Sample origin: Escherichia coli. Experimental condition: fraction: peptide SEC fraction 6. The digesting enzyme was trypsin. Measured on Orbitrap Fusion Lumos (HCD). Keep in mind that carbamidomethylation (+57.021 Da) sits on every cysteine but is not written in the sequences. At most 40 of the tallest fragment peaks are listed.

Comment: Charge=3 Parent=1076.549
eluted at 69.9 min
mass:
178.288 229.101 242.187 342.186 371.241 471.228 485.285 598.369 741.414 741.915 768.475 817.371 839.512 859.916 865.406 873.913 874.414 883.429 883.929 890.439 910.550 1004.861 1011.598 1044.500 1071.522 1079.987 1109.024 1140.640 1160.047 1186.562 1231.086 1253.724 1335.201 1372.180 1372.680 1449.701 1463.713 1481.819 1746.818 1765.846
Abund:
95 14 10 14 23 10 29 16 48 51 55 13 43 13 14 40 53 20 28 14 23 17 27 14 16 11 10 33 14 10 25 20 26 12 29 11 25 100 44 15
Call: YPHLPYQFQASEN[+0.9840]GLPMIETAAGLLNPVR
Match confidence: low, 60%
Runners-up: YPHLPYQFQ[+0.9840]ASENGLPMIETAAGLLNPVR (very low, 5%); YPHLPYQ[+0.9840]FQASENGLPMIETAAGLLNPVR (very low, 5%); other (very low, 30%)
Measured neutral mass: 3226.625 Da
Assigned peaks under the best match:
y3 +PVR: 371.241
y4 +N: 485.285
y5 +L: 598.369
y7 +GL: 768.475
y8 +A: 839.512
y9 +A: 910.550
y10 +T: 1011.598
y11 +E: 1140.640
y12 +I: 1253.724
y14 +PM: 1481.819
y14++: 741.414
b14++: 817.371
b15 +L: 1746.818
b15++: 873.913
b18++ +PMI: 1044.500
b19++ +E: 1109.024
b25++: 1372.180
b15-NH3++: 865.406
b21-NH3++: 1186.562
int. PM: 229.101
int. LPM: 342.186
int. PMIE: 471.228
y14++ M+1: 741.915
b15++ M+1: 874.414
b25++ M+1: 1372.680